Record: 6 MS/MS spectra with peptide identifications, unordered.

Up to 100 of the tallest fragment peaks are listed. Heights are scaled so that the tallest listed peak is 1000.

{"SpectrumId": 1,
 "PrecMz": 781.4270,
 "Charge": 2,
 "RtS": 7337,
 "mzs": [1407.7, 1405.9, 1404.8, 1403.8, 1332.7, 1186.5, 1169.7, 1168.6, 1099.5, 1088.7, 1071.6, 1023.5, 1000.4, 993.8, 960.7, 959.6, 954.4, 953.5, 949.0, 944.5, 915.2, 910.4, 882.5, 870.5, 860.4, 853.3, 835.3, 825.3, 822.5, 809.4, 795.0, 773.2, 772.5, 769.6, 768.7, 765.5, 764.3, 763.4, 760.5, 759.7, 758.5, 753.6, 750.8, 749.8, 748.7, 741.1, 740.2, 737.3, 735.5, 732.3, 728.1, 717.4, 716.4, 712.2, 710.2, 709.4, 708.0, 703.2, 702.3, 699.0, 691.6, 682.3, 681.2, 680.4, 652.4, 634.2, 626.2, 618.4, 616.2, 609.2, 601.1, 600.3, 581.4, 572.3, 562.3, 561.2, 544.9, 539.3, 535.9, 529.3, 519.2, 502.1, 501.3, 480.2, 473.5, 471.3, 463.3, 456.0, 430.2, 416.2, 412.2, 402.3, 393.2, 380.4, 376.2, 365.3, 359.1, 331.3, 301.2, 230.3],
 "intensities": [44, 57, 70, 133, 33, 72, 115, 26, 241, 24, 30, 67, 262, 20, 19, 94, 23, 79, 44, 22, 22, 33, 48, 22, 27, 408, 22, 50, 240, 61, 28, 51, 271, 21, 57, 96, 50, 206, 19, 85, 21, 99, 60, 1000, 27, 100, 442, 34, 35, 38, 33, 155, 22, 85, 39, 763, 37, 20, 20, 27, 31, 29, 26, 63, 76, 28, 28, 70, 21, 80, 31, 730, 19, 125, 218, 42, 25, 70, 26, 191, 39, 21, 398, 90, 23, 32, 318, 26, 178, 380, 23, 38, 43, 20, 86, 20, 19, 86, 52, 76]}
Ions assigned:
| m/z | ion |
|---|---|
| 365.3 | a1 |
| 376.2 | y1 |
| 393.2 | b1 |
| 480.2 | b2 |
| 539.3 | y2 |
| 581.4 | a3 |
| 609.2 | b3 |
| 652.4 | y3 |
| 680.4 | b4 |
| 735.5 | y4-H2O |
| 753.6 | y4 |
| 772.5 | p-H2O 2+ |
| 809.4 | b5 |
| 910.4 | b6 |
| 953.5 | y6 |
| 954.4 | y6 13C |
| 1023.5 | b7 |
| 1168.6 | b8-H2O |
| 1169.7 | y8 |
| 1186.5 | b8 |
Match: [TMT6plex]-YSEAETLYK[TMT6plex]
Reliability: probable, 90%
Elemental formula: C66[13C]8H114N12[15N]2O22
Mass error: -3.0 ppm
Residues the ladder does not order: none

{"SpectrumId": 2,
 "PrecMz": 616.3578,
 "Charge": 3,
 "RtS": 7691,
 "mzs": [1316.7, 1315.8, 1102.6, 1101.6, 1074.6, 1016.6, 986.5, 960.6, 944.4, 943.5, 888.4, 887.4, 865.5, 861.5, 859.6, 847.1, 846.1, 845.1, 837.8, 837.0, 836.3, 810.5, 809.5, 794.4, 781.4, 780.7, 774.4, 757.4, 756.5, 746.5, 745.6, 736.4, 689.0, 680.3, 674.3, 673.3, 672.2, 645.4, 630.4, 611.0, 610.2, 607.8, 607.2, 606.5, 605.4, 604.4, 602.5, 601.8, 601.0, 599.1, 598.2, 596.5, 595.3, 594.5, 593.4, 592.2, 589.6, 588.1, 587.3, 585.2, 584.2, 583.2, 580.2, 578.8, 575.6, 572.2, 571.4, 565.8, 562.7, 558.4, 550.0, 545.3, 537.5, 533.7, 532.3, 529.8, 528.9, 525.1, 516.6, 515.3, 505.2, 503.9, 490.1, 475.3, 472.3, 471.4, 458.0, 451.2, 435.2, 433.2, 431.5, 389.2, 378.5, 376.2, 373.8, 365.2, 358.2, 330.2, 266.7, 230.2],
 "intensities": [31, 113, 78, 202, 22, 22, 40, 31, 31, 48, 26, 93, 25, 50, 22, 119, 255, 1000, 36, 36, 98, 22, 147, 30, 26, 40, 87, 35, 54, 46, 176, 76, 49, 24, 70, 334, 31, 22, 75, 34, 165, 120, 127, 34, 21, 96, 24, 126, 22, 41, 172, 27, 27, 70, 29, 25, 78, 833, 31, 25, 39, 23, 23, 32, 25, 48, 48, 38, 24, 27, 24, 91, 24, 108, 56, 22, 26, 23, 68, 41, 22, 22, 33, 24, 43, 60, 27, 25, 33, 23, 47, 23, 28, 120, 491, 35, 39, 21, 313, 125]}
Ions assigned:
| m/z | ion |
|---|---|
| 266.7 | y2 2+ |
| 330.2 | a2 |
| 373.8 | y4 2+ |
| 376.2 | y1 |
| 471.4 | b3 |
| 532.3 | y2 |
| 558.4 | b4 |
| 588.1 | y8 2+ |
| 610.2 | p-H2O 3+ |
| 630.4 | y3-NH3 |
| 673.3 | b5 |
| 674.3 | b5 13C |
| 745.6 | y11 2+ |
| 774.4 | b6 |
| 861.5 | y5 |
| 887.4 | b7 |
| 888.4 | b7 13C |
| 960.6 | y6 |
| 986.5 | b8 |
| 1101.6 | b9 |
| 1102.6 | b9 13C |
| 1315.8 | b11 |
| 1316.7 | b11 13C |
Match: [TMT6plex]-GAISDTIVDVDRK[TMT6plex]
Reliability: confident, 99%
Elemental formula: C74[13C]8H141N19[15N]2O26
Mass error: -2.7 ppm
Residues the ladder does not order: G1-A2, V10-D11

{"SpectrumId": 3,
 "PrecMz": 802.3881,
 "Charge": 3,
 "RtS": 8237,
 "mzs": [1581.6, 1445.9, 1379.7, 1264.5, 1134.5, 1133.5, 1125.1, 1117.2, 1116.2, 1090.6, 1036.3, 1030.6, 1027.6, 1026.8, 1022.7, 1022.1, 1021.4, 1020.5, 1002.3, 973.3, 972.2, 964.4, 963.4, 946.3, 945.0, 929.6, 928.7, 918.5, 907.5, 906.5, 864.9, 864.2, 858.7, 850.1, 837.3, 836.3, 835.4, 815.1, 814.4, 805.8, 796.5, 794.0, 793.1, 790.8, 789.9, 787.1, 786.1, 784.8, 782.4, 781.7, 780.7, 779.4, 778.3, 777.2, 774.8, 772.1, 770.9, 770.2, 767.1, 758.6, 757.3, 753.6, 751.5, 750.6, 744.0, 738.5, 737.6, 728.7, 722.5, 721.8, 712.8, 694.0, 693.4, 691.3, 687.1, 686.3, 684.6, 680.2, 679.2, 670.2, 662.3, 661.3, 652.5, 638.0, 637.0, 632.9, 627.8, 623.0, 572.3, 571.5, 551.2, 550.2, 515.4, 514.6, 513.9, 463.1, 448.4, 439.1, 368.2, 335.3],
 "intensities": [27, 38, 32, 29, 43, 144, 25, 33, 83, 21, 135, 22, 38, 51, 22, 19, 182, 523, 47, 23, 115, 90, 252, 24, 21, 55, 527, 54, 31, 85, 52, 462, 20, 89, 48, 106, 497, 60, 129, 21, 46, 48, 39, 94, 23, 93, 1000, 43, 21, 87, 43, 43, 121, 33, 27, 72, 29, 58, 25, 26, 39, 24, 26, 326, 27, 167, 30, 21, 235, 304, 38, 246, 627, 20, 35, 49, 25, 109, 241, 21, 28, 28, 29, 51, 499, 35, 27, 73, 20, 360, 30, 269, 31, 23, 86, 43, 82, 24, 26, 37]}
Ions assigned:
| m/z | ion |
|---|---|
| 335.3 | y2 |
| 448.4 | b7 2+ |
| 463.1 | y3 |
| 513.9 | b8 2+ |
| 515.4 | b3 |
| 550.2 | y4 |
| 551.2 | y4 13C |
| 571.5 | b9 2+ |
| 632.9 | y12 2+ |
| 637.0 | b10 2+ |
| 652.5 | b4 |
| 661.3 | y5-H2O |
| 679.2 | y5 |
| 680.2 | y5 13C |
| 693.4 | b11 2+ |
| 721.8 | b12 2+ |
| 750.6 | b13 2+ |
| 778.3 | y6 |
| 779.4 | y6 13C |
| 786.1 | b14 2+ |
| 814.4 | b15 2+ |
| 835.4 | y7 |
| 836.3 | y7 13C |
| 864.2 | b16 2+ |
| 906.5 | y8 |
| 907.5 | y8 13C |
| 928.7 | b17 2+ |
| 963.4 | y9 |
| 964.4 | y9 13C |
| 972.2 | b18 2+ |
| 1020.5 | y10 |
| 1021.4 | y10 13C |
| 1036.3 | b19 2+ |
| 1116.2 | b20 2+ |
| 1133.5 | y11 |
| 1134.5 | y11 13C |
| 1264.5 | y12 |
| 1379.7 | y13 |
| 1581.6 | y15 |
Match: [TMT6plex]-TAIHTAAMDMLGGAGVESQC[Carbamidomethyl]R
Reliability: confident, 99%
Elemental formula: C95[13C]4H166N29[15N]O33S3
Mass error: -3.1 ppm
Residues the ladder does not order: T1-I3, T5-A6

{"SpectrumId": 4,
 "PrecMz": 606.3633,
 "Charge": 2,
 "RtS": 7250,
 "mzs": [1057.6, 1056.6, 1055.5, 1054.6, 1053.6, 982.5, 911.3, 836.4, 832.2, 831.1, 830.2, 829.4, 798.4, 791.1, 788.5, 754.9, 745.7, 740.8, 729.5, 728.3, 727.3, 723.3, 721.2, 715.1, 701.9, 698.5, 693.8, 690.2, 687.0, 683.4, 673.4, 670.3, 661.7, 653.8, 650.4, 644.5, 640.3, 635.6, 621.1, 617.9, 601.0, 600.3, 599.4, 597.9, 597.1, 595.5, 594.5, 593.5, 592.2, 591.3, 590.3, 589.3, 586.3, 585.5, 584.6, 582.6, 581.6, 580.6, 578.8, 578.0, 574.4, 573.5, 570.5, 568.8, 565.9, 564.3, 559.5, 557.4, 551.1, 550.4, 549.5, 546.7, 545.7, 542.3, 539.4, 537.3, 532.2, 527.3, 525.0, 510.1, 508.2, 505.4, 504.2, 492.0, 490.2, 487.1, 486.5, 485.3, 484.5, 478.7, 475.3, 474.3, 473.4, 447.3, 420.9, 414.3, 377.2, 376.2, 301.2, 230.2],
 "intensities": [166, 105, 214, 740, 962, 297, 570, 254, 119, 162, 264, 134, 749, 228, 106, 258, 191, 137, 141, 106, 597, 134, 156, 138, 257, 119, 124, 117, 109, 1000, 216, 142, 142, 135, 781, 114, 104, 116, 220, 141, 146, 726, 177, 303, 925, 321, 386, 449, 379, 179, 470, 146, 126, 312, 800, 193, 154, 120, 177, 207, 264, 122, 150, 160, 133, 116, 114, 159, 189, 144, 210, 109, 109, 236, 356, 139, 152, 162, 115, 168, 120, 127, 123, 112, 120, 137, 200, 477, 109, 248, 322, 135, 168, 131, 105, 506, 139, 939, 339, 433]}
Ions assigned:
| m/z | ion |
|---|---|
| 301.2 | b1 |
| 376.2 | y1 |
| 377.2 | y1 13C |
| 414.3 | b2 |
| 485.3 | b3 |
| 486.5 | b3 13C |
| 539.4 | y2 |
| 542.3 | b4 |
| 597.1 | p-H2O 2+ |
| 670.3 | y3 |
| 673.4 | b5 |
| 727.3 | y4 |
| 728.3 | y4 13C |
| 798.4 | y5 |
| 836.4 | b6 |
| 911.3 | y6 |
Match: [TMT6plex]-ALAGMYK[TMT6plex]
Reliability: probable, 95%
Elemental formula: C50[13C]8H96N10[15N]2O13S
Mass error: -2.4 ppm
Residues the ladder does not order: none

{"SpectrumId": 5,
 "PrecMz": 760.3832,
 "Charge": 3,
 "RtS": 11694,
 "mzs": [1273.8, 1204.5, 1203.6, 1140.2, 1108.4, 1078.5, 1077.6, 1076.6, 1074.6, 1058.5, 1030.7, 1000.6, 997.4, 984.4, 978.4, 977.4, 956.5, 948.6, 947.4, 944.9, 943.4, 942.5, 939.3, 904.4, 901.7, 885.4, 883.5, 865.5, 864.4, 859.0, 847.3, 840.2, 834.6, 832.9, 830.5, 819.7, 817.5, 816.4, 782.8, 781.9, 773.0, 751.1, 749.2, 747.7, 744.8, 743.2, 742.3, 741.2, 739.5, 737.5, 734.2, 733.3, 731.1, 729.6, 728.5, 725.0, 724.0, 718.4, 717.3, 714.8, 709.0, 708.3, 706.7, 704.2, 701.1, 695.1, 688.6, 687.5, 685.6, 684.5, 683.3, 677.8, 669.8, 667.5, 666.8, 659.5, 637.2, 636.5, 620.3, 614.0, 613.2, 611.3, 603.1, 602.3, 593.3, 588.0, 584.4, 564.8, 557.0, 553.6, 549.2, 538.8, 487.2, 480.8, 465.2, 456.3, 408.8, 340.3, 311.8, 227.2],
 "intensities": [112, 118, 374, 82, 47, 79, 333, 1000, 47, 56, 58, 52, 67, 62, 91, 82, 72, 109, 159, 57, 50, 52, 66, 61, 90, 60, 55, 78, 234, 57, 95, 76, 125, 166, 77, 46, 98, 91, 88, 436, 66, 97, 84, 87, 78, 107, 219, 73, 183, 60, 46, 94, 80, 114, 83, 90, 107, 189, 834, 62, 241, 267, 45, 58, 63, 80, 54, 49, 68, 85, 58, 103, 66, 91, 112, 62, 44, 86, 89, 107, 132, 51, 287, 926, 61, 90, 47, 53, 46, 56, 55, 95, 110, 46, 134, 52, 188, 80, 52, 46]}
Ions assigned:
| m/z | ion |
|---|---|
| 549.2 | y5 |
| 602.3 | y11 2+ or b3-H2O |
| 620.3 | y6 |
| 666.8 | y12 2+ |
| 708.3 | b10 2+ |
| 717.3 | y7 |
| 718.4 | y7 13C |
| 733.3 | b4 |
| 734.2 | b4 13C |
| 781.9 | b11 2+ |
| 816.4 | b5-H2O |
| 834.6 | b5 |
| 864.4 | y8 |
| 865.5 | y8 13C |
| 901.7 | b14 2+ |
| 947.4 | b6 |
| 948.6 | b6 13C |
| 977.4 | y9 |
| 1058.5 | b7-H2O |
| 1076.6 | b7 |
| 1077.6 | b7 13C |
| 1203.6 | y11 |
| 1204.5 | y11 13C |
Match: [TMT6plex]-EM[Oxidation]NLTLEPEIFPAATDSR
Reliability: confident, 99%
Elemental formula: C96[13C]4H160N23[15N]O34S
Mass error: -3.3 ppm
Residues the ladder does not order: E1-L4, P8-E9, T15-R18

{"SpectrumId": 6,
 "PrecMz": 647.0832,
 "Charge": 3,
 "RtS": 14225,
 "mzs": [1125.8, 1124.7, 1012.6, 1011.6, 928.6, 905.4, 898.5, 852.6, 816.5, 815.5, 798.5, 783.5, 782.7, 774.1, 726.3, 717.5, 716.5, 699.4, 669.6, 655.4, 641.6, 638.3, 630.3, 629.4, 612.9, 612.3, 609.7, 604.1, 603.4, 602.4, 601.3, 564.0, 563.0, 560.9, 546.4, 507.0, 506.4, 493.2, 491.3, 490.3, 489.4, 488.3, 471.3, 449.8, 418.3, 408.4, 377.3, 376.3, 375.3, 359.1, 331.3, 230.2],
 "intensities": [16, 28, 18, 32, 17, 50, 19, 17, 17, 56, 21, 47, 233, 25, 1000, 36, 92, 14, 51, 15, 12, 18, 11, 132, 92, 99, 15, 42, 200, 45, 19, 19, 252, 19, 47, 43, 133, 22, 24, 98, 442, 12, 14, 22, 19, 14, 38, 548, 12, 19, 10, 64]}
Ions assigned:
| m/z | ion |
|---|---|
| 376.3 | y1 |
| 377.3 | y1 13C |
| 449.8 | b6 2+ |
| 489.4 | y2 |
| 490.3 | y2 13C |
| 506.4 | b7 2+ |
| 563.0 | b8 2+ |
| 602.4 | y3 |
| 603.4 | b9-H2O 2+ or y12-H2O 3+ |
| 612.3 | b9 2+ |
| 669.6 | b10 2+ |
| 716.5 | y4 |
| 717.5 | y4 13C |
| 726.3 | b11 2+ |
| 782.7 | b12 2+ |
| 798.5 | y5-NH3 |
| 815.5 | y5 |
| 816.5 | y5 13C |
| 898.5 | b6 |
| 928.6 | y6 |
| 1011.6 | b7 |
| 1012.6 | b7 13C |
| 1124.7 | b8 |
| 1125.8 | b8 13C |
Match: [Acetyl]-AALK[TMT6plex]DQLIVNLLK[TMT6plex]
Reliability: confident, 99%
Elemental formula: C84[13C]8H161N19[15N]2O23
Mass error: -0.3 ppm
Residues the ladder does not order: A1-Q6

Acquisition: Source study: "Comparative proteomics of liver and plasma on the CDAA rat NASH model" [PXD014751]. Species: Rattus norvegicus. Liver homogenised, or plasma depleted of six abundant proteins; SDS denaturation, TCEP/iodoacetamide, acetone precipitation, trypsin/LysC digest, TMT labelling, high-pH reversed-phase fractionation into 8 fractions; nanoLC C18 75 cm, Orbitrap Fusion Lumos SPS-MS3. Experimental condition: strain: Han Wistar (RjHan:WI); time: 12 weeks on diet; diet: CDAA and CSAA animals mixed in one TMT plex. Digest: trypsin. The measurements used Orbitrap Fusion Lumos as the mass spectrometer and CID for fragmentation. MS2 resolution: low (0.5 m/z tolerance).